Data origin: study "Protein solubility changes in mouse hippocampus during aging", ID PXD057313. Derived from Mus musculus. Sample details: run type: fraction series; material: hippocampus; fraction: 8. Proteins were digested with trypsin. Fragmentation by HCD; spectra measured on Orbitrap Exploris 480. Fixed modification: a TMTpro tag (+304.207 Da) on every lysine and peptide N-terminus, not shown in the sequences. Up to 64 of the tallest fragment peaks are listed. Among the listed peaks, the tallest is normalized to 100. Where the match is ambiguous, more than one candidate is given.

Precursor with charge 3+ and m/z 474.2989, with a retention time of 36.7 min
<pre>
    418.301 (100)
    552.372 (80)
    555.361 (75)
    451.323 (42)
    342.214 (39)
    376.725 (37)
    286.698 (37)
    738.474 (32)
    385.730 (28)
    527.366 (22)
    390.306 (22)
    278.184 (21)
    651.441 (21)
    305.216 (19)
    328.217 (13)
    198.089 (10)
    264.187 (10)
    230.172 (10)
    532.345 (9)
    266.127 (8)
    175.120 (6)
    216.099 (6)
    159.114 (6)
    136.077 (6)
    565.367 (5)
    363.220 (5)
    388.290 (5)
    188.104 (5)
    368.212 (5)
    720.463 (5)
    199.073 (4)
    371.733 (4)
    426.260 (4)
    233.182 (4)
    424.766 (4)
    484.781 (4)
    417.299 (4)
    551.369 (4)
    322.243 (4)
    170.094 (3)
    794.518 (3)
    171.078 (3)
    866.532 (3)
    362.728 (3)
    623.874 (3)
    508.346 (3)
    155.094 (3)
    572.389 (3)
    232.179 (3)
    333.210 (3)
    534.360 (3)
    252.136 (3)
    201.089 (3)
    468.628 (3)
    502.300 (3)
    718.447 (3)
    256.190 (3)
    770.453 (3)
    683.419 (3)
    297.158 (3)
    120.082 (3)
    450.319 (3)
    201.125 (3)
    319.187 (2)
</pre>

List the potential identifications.
LHQSVTK (confidence 0.99)

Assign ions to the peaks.
| m/z | ion |
|---|---|
| 188.104 | internal-QS-CO |
| 198.089 | internal-QS-H2O |
| 201.125 | internal-VT |
| 216.099 | internal-QS |
| 266.127 | internal-HQ |
| 278.184 | b2++ |
| 305.216 | intact tag |
| 333.210 | b3-H2O++ |
| 342.214 | b3++ |
| 376.725 | b4-H2O++ |
| 385.730 | b4++ |
| 390.306 | a1 |
| 418.301 | b1 |
| 424.766 | y5-H2O++ |
| 426.260 | b5-H2O++ |
| 451.323 | y1 |
| 468.628 | p-NH3+++ |
| 502.300 | y6++ |
| 527.366 | a2 |
| 534.360 | y2-H2O |
| 552.372 | y2 |
| 555.361 | b2 |
| 651.441 | y3 |
| 683.419 | b3 |
| 720.463 | y4-H2O |
| 738.474 | y4 |
| 770.453 | b4 |
| 866.532 | y5 |